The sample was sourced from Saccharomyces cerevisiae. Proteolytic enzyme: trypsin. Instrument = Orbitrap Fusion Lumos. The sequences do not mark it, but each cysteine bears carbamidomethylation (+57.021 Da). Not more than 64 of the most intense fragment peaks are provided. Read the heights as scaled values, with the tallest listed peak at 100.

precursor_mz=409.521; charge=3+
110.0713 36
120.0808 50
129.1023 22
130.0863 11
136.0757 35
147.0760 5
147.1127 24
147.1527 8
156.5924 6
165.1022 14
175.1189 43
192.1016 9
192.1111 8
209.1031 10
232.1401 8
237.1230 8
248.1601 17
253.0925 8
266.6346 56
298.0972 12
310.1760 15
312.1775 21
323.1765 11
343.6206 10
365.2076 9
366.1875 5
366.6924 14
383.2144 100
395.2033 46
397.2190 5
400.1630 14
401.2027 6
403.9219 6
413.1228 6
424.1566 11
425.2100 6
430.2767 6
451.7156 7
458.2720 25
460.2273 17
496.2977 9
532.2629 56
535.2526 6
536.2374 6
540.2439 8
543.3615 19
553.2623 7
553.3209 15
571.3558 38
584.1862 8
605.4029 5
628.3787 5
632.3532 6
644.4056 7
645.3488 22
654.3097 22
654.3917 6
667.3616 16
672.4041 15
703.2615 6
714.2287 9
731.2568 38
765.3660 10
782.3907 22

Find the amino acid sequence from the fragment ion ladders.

The precursor, m/z 409.521 with charge state 3+, has neutral mass 1225.541 Da.

y ladder, starting at 19.018 for water plus a proton, read from the C-terminus:
y1 175.1189: +156.1011 = R
y2 312.1775: +137.0586 = H
y3 383.2144: +71.0369 = A
y4 496.2977: +113.0833 = L/I
y5 553.3209: +57.0232 = G
y6 667.3616: +114.0407 = N
y7 782.3907: +115.0291 = D
Between the last y ion and the whole peptide (MH+): 444.16 = an unresolved gap

Sequence with mass gaps: [444.16]DNGLAHR. I and L are not distinguished.

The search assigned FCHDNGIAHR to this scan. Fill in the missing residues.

FC(+57.02)H weighs 444.158, for the gap of 444.16.
The whole peptide comes to 1225.541 Da, against 1225.541 measured.

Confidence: 0.99
What each peak is: 110.07 -> immonium H, 120.08 -> immonium F, 156.59 -> y2^2, 175.12 -> y1, 192.11 -> y3^2, 312.18 -> y2, 366.19 -> y3-17, 383.21 -> y3, 413.12 -> internal CHD, 424.16 -> internal HDNG, 451.72 -> y8-17^2, 460.23 -> y8^2, 496.30 -> y4, 540.24 -> y9^2, 553.32 -> y5, 667.36 -> y6, 703.26 -> a6, 714.23 -> b6-17, 731.26 -> b6, 765.37 -> y7-17, 782.39 -> y7